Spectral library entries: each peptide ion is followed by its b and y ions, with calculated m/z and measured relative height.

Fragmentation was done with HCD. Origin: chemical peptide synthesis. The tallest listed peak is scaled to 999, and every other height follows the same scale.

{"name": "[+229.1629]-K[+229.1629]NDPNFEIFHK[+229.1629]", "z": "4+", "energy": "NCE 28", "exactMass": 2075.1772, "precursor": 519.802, "productMz": [257.171,294.218,330.705,351.239,376.276,387.247,408.753,451.768,457.279,513.335,514.300,525.303,567.644,582.324,587.835,630.851,652.356,660.403,708.898,773.487,782.432,816.498], "i": [509,20,250,10,340,130,999,20,20,539,310,20,80,20,220,519,869,210,490,40,200,20], "assignment": ["y2²⁺","b1²⁺","y3²⁺","b2²⁺","y1","y4²⁺","b3²⁺","y5²⁺","b4²⁺","y2","b5²⁺","y6²⁺","b10³⁺","y7²⁺","b6²⁺","y8²⁺","b7²⁺","y3","b8²⁺","y4","b9²⁺","b3"]}

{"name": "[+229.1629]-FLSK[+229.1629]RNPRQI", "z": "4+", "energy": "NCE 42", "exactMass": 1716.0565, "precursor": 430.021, "productMz": [132.102,260.160,364.243,377.239,402.257,409.921,416.262,434.608,447.616,467.810,486.642,490.323,513.314,545.860,577.355,627.357,651.408], "i": [150,40,380,999,589,90,110,210,80,300,140,360,440,100,130,190,110], "assignment": ["y1","y2","b5³⁺","b1","b6³⁺","y8³⁺","y3","b7³⁺","y9³⁺","b4²⁺","b8³⁺","b2","y4","b5²⁺","b3","y5","b7²⁺"]}

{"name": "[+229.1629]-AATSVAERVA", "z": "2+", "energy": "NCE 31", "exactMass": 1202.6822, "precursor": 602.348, "productMz": [189.123,301.207,345.224,372.244,473.292,508.290,545.304,557.825,560.324,644.373,659.393,730.430,731.405,832.452,859.472,903.489], "i": [60,320,280,150,80,999,60,350,200,90,380,300,170,160,230,230], "assignment": ["y2","b1","y3","b2","b3","b8²⁺","y5","b9²⁺","b4","y6","b5","b6","y7","y8","b7","y9"]}

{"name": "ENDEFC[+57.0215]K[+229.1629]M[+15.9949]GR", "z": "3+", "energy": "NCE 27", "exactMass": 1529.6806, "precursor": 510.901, "productMz": [175.119,190.092,232.140,244.093,359.120,368.720,379.176,448.736,522.270,586.791,644.305,701.326], "i": [30,20,190,40,20,380,170,989,999,320,480,90], "assignment": ["y1","y3²⁺","y2","b2","b3","y4²⁺","y3","y5²⁺","y6²⁺","y7²⁺","y8²⁺","y9²⁺"]}

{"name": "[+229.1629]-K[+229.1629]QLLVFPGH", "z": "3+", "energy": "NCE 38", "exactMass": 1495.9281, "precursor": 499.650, "productMz": [156.077,213.098,294.218,310.151,358.247,414.789,457.219,471.331,520.865,587.428,594.399,671.437,715.487,828.571,941.655,1040.723,1187.792], "i": [999,160,30,230,170,529,30,959,659,20,170,40,10,20,40,30,10], "assignment": ["y1","y2","b1²⁺","y3","b2²⁺","b3²⁺","y4","b4²⁺","b5²⁺","b1","b6²⁺","b8²⁺","b2","b3","b4","b5","b6"]}

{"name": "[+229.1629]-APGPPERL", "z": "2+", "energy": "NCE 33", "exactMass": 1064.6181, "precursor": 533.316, "productMz": [132.102,288.203,301.207,306.179,383.216,398.260,455.282,467.769,552.334,611.351,668.373,765.425,778.430], "i": [20,170,999,30,50,40,390,270,70,50,50,919,160], "assignment": ["y1","y2","b1","y5²⁺","y7²⁺","b2","b3","b7²⁺","b4","y5","y6","y7","b6"]}

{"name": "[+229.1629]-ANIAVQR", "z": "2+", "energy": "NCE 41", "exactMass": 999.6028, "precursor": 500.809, "productMz": [175.119,301.207,303.178,402.246,415.250,473.283,528.334,586.367,599.371,698.440,700.410,826.498], "i": [709,180,50,40,529,100,659,80,999,270,130,90], "assignment": ["y1","b1","y2","y3","b2","y4","b3","y5","b4","b5","y6","b6"]}

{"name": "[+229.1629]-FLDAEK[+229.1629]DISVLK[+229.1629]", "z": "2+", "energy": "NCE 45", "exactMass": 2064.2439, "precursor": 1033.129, "productMz": [376.276,377.239,489.360,490.323,588.428,605.350,639.361,675.460,676.387,695.903,739.419,788.544,805.429,845.495,903.571,1162.687,1277.714,1390.798,1477.830], "i": [539,619,300,200,100,999,190,170,170,20,40,110,250,30,50,90,420,40,30], "assignment": ["y1","b1","y2","b2","y3","b3","b7²⁺","y4","b4","b8²⁺","b9²⁺","y5","b5","b11²⁺","y6","b6","b7","b8","b9"]}

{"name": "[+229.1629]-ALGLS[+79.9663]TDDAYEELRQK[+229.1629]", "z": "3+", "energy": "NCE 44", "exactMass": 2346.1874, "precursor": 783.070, "productMz": [301.207,330.721,376.276,387.263,414.291,451.785,471.313,504.334,516.306,584.397,633.356,660.435,690.870,773.519,902.562,1194.668,1265.705,1380.732], "i": [999,40,629,330,450,130,609,500,50,240,460,50,170,90,60,60,90,60], "assignment": ["b1","y3²⁺","y1","y4²⁺","b2","y5²⁺","b3","y2","y6²⁺","b4","y8²⁺","y3","y9²⁺","y4","y5","y7","y8","y9"]}

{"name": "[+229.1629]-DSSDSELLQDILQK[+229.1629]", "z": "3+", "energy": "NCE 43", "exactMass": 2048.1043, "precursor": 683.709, "productMz": [345.197,376.276,432.229,504.334,617.418,634.288,721.320,730.502,845.529,850.363,963.447,973.588,1076.531,1319.616], "i": [100,569,50,539,350,360,200,100,110,999,420,60,80,50], "assignment": ["b1","y1","b2","y2","y3","b4","b5","y4","y5","b6","b7","y6","b8","b10"]}

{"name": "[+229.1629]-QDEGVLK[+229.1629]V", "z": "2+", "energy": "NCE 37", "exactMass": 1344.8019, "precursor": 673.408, "productMz": [358.229,473.256,475.344,588.428,602.298,614.869,659.320,687.497,744.518,758.388,871.472,873.561,988.588], "i": [549,999,519,509,490,729,300,100,410,569,410,490,430], "assignment": ["b1","b2","y2","y3","b3","b7²⁺","b4","y4","y5","b5","b6","y6","y7"]}